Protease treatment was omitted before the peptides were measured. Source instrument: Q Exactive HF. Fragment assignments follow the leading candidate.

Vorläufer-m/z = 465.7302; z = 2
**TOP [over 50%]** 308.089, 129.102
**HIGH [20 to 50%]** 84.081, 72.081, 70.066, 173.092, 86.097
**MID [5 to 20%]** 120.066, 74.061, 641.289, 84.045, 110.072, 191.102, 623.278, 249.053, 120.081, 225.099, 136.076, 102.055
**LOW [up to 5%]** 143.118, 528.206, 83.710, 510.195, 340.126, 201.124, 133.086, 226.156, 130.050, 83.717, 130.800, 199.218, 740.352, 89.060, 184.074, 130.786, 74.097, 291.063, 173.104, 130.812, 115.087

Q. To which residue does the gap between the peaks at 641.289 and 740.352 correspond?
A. Spacing 99.063 -> valine (V), residue mass 99.068.

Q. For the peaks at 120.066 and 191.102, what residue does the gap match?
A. The interval measures 71.036 and matches alanine (A), residue mass 71.037.

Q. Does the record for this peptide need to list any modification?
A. None to report.

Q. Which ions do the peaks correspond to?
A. 72.081 is imm(V), 74.061 is imm(T), 86.097 is imm(L/I), 102.055 is y1-H2O, 110.072 is imm(H), 120.066 is y1, 173.092 is y2-H2O, 191.102 is y2, 225.099 is b2, 340.126 is b3, 510.195 is b5-H2O, 528.206 is b5, 623.278 is b6-H2O, 641.289 is b6, 740.352 is b7

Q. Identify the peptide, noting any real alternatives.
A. SHDSTLVAT - 0.99

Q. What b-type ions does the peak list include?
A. b2, b3, b5, b6 and b7.

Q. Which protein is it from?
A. Angio-associated migratory cell protein (AAMP, Q13685), residues 143 to 151.

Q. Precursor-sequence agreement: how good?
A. The error is +0.5 ppm relative to the theoretical m/z of 465.7300.